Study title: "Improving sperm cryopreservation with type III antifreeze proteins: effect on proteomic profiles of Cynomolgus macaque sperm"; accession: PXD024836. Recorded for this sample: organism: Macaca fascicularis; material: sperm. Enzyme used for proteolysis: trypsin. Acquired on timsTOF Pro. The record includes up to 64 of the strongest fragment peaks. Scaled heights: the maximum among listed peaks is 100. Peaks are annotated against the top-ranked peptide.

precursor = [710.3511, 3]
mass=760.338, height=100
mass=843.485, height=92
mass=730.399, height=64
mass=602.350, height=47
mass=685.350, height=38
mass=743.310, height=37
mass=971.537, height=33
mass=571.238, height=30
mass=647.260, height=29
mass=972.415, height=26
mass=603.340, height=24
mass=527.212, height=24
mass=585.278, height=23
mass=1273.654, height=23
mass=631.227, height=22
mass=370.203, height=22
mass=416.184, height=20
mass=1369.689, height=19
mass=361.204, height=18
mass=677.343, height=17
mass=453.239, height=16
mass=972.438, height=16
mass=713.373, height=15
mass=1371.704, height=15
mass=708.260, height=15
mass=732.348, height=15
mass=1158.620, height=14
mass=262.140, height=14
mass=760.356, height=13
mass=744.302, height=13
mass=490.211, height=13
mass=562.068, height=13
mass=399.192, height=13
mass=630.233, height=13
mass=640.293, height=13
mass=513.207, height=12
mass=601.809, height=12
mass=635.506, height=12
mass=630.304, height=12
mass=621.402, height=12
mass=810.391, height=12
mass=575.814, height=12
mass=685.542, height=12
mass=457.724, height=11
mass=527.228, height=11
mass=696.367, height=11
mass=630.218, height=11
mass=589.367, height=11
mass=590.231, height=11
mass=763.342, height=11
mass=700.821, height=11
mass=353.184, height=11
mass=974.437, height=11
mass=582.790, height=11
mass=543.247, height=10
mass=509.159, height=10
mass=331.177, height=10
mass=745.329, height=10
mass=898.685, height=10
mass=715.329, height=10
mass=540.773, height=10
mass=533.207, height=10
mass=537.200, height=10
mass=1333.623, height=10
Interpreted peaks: y2 at 262.14 | y3 at 361.20 | y5 at 602.35 | y6 at 730.40 | y7 at 843.49 | y8 at 971.54 | y11 at 1369.69 | y11^2+ at 685.35 | b5 at 533.21 | b6 at 647.26 | b7 at 760.36 | b9 at 972.44 | y6-17 at 713.37 | b6-17 at 630.23 | b7-17 at 743.31 | a7 at 732.35 | internal QLQ at 370.20 | internal GNNL at 399.19 | internal DWQL at 543.25
Likeliest peptide: MMVGNNLPDWQLQQLVDK - 99%
Elemental formula: C93H149N25O28S2
Theoretical neutral mass: 2128.0445 Da
Residues the ladder does not order: M1-N5, P8-D9, Q14-L15, D17-K18